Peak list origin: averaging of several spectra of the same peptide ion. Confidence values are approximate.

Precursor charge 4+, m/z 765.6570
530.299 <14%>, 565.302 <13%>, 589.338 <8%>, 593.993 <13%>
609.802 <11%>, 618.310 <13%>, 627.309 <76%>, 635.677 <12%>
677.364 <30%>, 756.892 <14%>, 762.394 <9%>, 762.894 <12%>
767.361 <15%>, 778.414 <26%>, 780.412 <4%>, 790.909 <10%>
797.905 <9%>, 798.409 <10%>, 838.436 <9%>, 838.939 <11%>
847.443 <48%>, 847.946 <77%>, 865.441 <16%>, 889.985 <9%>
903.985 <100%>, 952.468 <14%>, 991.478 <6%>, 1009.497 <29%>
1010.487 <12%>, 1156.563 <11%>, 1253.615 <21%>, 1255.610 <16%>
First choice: IVAPAHPAVTLHSPTSNIPFGSSTFNLQR
Reliability: high
Molecular formula: C138H215N39O40
Residues the ladder does not order: I1-H6, P7-N17, N26-R29
What each peak is:
| m/z | ion |
|---|---|
| 530.299 | y4 |
| 565.302 | b17^3 |
| 589.338 | b6 |
| 618.310 | y11-H2O^2 |
| 627.309 | y11^2 |
| 677.364 | y5 |
| 778.414 | y6 |
| 838.436 | b17-H2O^2 |
| 838.939 | b17-NH3^2 |
| 847.443 | b17^2 |
| 847.946 | b17^2 13C |
| 865.441 | y7 |
| 903.985 | b18^2 |
| 952.468 | y8 |
| 991.478 | y9-H2O |
| 1009.497 | y9 |
| 1010.487 | y9 13C |
| 1156.563 | y10 |
| 1253.615 | y11 |

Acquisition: The sample was taken from Zea mays. For these spectra the fragmentation method was CID.